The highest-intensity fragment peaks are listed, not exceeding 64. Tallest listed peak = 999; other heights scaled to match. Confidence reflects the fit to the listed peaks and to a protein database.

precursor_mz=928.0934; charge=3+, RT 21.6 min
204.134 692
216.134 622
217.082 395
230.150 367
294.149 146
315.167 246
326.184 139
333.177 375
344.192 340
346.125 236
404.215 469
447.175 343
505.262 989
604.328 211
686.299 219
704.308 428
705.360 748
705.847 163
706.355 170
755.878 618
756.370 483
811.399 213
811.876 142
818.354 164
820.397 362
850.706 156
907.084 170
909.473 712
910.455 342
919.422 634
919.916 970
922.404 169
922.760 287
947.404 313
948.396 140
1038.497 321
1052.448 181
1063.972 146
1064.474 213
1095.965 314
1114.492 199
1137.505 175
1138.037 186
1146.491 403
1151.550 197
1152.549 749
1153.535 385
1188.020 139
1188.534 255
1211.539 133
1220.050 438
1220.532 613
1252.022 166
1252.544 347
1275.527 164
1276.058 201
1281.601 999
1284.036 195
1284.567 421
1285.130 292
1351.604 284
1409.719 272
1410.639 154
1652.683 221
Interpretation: SKQFTSSTSYNRGDSTFESKSYKM[Oxidation]
Chance of being right: 0.90
Mods: oxidation on M24
Calculated mass: 2781.2552 Da
Mass error: +1.1 ppm
Matched intensity: 25%
Protein match: Fibrinogen alpha chain (FGA, P02671)
Residues: 580-603
Organism: Homo sapiens
Observed mass: 2781.258 Da
Stretches of unproven order: S1-K2, S7-Y22, K23-M24
Assigned peaks: b2 216.134 | y2-CH4SO 230.150 | y2 294.149 | b3-H2O 326.184 | b3 344.192 | p-NH3^3 922.404 | y18^2 1052.448 | y19-CH4SO^2 1063.972 | y19-CH4SO^2 isotope 1064.474 | y19^2 1095.965 | y20-CH4SO^2 1114.492 | y20-H2O^2 1137.505 | y20-NH3^2 1138.037 | y20^2 1146.491 | y21-CH4SO^2 1188.020 | y21-CH4SO^2 isotope 1188.534 | y21-NH3^2 1211.539 | y21^2 1220.050 | y21^2 isotope 1220.532 | y22-NH3^2 1275.527 | y22^2 1284.036
Likely co-fragmented peptide: SEETKENEGFTVTAEGK, charge 2, m/z 928.43; its peaks: y2 204.134 | b2 217.082 | y3 333.177 | b3 346.125 | y4 404.215 | b4 447.175 | y5 505.262 | y6 604.328 | b6 704.308 | b7 818.354 | y10 1038.497 | y11 1152.549 | y12 1281.601 | b12 1351.604

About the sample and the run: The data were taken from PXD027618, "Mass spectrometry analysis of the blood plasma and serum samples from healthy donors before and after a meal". Biological source: Homo sapiens. Sample conditions: material: blood serum; clinical group: healthy; extract: endogenous peptides (below 10 kDa ultrafiltrate, C18 desalted). Enzyme: none (no digestion step). Recorded on Q Exactive HF.